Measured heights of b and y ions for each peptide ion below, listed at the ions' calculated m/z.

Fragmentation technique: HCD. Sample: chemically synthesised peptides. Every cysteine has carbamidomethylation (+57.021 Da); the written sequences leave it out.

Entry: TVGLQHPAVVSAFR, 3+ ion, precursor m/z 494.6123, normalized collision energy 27
641.357=999 <y12 2+>
846.483=411 <y8>
201.123=160 <b2>
492.275=107 <y9 2+>
690.891=61 <y13 2+>
983.542=52 <y9>
480.257=45 <y4>
579.325=41 <y5>
678.393=34 <y6>
423.745=34 <y8 2+>
749.430=33 <y7>
556.304=25 <y10 2+>
612.846=23 <y11 2+>
175.119=20 <y1>
258.145=19 <b3>
393.224=9 <y3>
1111.601=9 <y10>
452.256=8 <b9 2+>

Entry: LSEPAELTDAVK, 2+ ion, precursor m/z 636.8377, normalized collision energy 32
943.509=999 <y9>
472.258=690 <y9 2+>
846.457=301 <y8>
646.377=292 <y6>
775.420=260 <y7>
533.293=215 <y5>
201.123=147 <b2>
1159.584=132 <y11>
147.113=114 <y1>
1072.552=109 <y10>
627.298=102 <b6>
432.245=88 <y4>
317.218=73 <y3>
330.166=42 <b3>
246.181=36 <y2>
536.780=13 <y10 2+>
423.732=12 <y8 2+>

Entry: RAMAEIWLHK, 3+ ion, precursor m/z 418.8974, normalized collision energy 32
559.266=999 <b5>
430.223=508 <b4>
284.172=421 <y2>
583.335=309 <y4>
359.186=210 <b3>
397.256=203 <y3>
672.350=142 <b6>
228.146=89 <b2>
696.419=85 <y5>
147.113=66 <y1>
292.171=40 <y4 2+>
348.713=28 <y5 2+>
858.429=24 <b7>
825.462=19 <y6>
180.097=17 <b3 2+>
971.513=16 <b8>
896.499=6 <y7>
280.136=6 <b5 2+>
429.718=5 <b7 2+>
554.790=5 <b9 2+>
215.615=4 <b4 2+>
199.132=4 <y3 2+>
142.589=3 <y2 2+>

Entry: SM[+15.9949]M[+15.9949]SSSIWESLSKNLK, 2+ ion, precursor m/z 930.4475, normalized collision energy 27
1104.605=999 <y9>
918.525=553 <y8>
789.483=492 <y7>
1304.721=479 <y11>
813.414=452 <y14 2+>
1391.753=420 <y12>
147.113=419 <y1>
589.367=321 <y5>
235.075=286 <b2>
1478.785=221 <y13>
374.240=205 <y3>
1217.689=165 <y10>
260.197=163 <y2>
1625.820=151 <y14>
382.110=138 <b3>
800.853=128 <b14 2+>
702.451=110 <y6>
886.932=92 <y15 2+>

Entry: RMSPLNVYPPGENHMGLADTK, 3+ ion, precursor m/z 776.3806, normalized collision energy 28
683.825=999 <y13 2+>
961.492=806 <b8>
798.429=746 <b7>
699.361=602 <b6>
1366.642=467 <y13>
1269.589=364 <y12>
248.160=338 <y2>
147.113=227 <y1>
635.298=163 <y12 2+>
1040.491=148 <b19 2+>
350.184=140 <b6 2+>
399.718=130 <b7 2+>
585.318=121 <b5>
862.406=106 <b15 2+>
735.371=102 <y7>
547.309=100 <y5>
481.250=92 <b8 2+>

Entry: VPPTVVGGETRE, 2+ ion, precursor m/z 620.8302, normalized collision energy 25
571.296=999 <y11 2+>
1044.532=453 <y10>
197.128=179 <b2>
522.770=101 <y10 2+>
747.363=101 <y7>
648.295=88 <y6>
494.297=58 <b5>
593.366=35 <b6>
846.432=30 <y8>
405.209=23 <y3>
947.479=22 <y9>
395.229=22 <b4>
591.273=17 <y5>
1141.585=11 <y11>
294.181=8 <b3>
650.387=8 <b7>
836.451=6 <b9>
547.304=6 <b11 2+>
534.252=2 <y4>

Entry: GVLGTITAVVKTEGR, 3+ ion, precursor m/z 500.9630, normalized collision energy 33
616.354=999 <y12 2+>
480.777=510 <y9 2+>
689.394=490 <y6>
672.896=448 <y13 2+>
960.547=442 <y9>
157.097=392 <b2>
590.326=357 <y5>
788.462=327 <y7>
859.500=316 <y8>
537.319=279 <y10 2+>
587.843=274 <y11 2+>
462.231=255 <y4>
232.140=208 <y2>
663.885=171 <b14 2+>
430.253=147 <y8 2+>
270.181=88 <b3>
394.735=72 <y7 2+>
361.183=59 <y3>
175.119=43 <y1>
1073.631=38 <y10>
345.201=35 <y6 2+>
327.203=32 <b4>
295.666=29 <y5 2+>
642.382=16 <b7>
428.250=9 <b5>
1174.679=7 <y11>
1231.700=6 <y12>
231.619=3 <y4 2+>
541.334=3 <b6>

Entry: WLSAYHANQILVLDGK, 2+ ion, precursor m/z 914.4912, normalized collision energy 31
204.134=999 <y2>
432.245=996 <y4>
319.161=710 <y3>
764.910=658 <y14 2+>
1207.679=545 <y11>
531.314=544 <y5>
1184.585=531 <b10>
1297.669=521 <b11>
1070.620=476 <y10>
644.398=403 <y6>
999.583=374 <y9>
604.343=365 <y11 2+>
300.171=326 <b2>
1396.737=273 <b12>
821.452=254 <y15 2+>
147.113=158 <y1>
758.362=158 <b6>
592.796=142 <b10 2+>
387.203=140 <b3>
1528.812=126 <y14>
536.254=117 <b9 2+>
829.399=117 <b7>
721.394=104 <y13 2+>
1071.501=99 <b9>
621.303=87 <b5>
1509.821=83 <b13>
685.875=80 <y12 2+>

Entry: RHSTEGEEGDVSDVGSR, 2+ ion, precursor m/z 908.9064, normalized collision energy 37
418.241=999 <y4>
1098.445=307 <b10>
1399.572=295 <b13>
719.368=263 <y7>
891.417=170 <y9>
1206.523=151 <y12>
175.119=143 <y1>
549.726=126 <b10 2+>
611.290=117 <b5>
1660.704=110 <y16>
1020.459=86 <y10>